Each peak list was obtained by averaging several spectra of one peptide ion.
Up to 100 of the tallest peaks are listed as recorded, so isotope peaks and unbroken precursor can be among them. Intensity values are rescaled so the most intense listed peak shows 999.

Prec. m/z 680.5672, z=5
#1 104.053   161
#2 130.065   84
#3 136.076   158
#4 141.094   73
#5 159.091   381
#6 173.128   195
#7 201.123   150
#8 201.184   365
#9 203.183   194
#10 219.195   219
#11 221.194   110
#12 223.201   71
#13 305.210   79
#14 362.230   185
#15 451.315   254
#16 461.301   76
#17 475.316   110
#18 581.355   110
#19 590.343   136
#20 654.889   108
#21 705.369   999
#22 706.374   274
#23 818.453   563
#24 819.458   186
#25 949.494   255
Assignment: (itraq8)-GIDDIMVSLAANDGIDWFDYK(itraq8)K(itraq8) (fairly high)
Elemental formula: C133[13C]21H240N35[15N]3O45S; Theoretical neutral mass: 3397.7996 Da; Intensity explained: 78%; Cleavages seen: 9 of 21; Protein: Ferredoxin--NADP reductase, leaf isozyme 2, chloroplastic (LFNR2, Q8W493); Protein positions: 335-356; Order not fixed by the main ion series: V7-W17, D19-K21
Peaks accounted for:
* 451.315 = y1
* 581.355 = y4++
* 654.889 = y5++
* 362.230 = b1
* 475.316 = b2
* 590.343 = b3
* 705.369 = b4
* 818.453 = b5
* 949.494 = b6
* 173.128 = internal SL-CO
* 201.123 = internal SL
* 104.053 = immonium M
* 136.076 = immonium Y
* 159.091 = immonium W
* 305.210 = tag ion
* 706.374 = b4 isotope
* 819.458 = b5 isotope

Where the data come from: Taxonomy: Arabidopsis thaliana. The experiment used HCD for fragmentation.